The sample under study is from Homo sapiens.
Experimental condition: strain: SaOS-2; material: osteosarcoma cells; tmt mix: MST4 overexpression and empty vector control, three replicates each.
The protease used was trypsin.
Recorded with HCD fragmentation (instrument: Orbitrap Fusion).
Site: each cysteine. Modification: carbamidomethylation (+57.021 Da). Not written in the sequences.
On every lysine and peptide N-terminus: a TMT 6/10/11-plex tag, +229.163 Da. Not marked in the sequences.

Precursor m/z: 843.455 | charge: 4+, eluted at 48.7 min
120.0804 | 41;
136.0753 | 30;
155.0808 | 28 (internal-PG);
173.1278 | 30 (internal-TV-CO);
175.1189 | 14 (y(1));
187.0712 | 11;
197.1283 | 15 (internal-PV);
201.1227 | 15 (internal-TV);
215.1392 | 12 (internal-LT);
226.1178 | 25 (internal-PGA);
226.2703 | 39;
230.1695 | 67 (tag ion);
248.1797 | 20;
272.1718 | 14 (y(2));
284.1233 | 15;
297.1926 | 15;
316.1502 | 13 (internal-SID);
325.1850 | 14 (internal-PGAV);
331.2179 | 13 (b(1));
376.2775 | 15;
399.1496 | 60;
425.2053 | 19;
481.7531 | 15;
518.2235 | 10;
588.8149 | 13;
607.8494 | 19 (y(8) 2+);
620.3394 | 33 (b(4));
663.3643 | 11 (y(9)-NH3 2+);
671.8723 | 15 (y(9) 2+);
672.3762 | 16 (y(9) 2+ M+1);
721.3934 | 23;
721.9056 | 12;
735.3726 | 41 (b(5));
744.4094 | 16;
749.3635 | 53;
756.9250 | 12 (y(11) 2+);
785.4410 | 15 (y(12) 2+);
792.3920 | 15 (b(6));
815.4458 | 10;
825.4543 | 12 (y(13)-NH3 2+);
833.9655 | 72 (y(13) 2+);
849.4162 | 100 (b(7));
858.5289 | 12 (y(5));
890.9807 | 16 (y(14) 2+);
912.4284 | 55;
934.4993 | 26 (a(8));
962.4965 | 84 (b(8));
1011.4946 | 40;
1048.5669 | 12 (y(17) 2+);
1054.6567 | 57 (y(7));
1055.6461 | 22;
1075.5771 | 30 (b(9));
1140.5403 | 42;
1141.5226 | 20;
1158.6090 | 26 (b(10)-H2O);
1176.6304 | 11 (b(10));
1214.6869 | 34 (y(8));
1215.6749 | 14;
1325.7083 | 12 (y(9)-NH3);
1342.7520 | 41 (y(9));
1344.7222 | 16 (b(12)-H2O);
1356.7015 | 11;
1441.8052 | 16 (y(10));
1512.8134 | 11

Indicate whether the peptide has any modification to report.
Yes. Mods: deamidation on N5.

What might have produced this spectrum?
{"TSTTN[Deamidated]GGILTVSIDNPGAVQCPVTQKPR": "99%"}

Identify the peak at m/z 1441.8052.
Ion: y(10). m/z: 1441.8052. Corresponds to the last 10 residues (VQCPVTQKPR), charge 1+.

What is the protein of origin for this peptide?
UAP56-interacting factor (FYTTD1, Q96QD9), residues 222 to 249.